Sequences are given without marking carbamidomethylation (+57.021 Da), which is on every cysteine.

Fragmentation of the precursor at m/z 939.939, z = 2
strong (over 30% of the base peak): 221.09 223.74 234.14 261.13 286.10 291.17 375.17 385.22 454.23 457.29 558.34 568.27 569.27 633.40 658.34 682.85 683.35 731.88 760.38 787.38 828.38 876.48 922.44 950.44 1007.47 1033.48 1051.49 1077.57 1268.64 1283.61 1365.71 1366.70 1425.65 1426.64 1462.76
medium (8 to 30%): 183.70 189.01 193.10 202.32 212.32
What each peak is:
ion	m/z
y2	234.14
y3	291.17
int. PYN	375.17
b3	385.22
y4	454.23
y5	568.27
b6	787.38
y7	828.38
a7	922.44
b7	950.44
b8-18	1033.48
b8	1051.49
b11	1425.65
Possible identities: {"RIDECIYTPYNYGSK": 0.99}
Formula: C83H123N21O27S
Bond coverage: 8 of 14
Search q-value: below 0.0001
Protein match: DUF155 domain-containing protein (CTHT_0026180, G0S6B7)
Protein positions: 242-256
Taxon: Chaetomium thermophilum
Precursor neutral mass: 1877.863 Da
Residues whose order the peaks leave open: R1-D3, E4-I6, P9-Y10, S14-K15

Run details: Source species: Thermochaetoides thermophila. Conditions of this sample: material: purified mitochondrial complex I. Protein cleavage by trypsin. The spectra come from Orbitrap Fusion Lumos, and fragmentation was by HCD.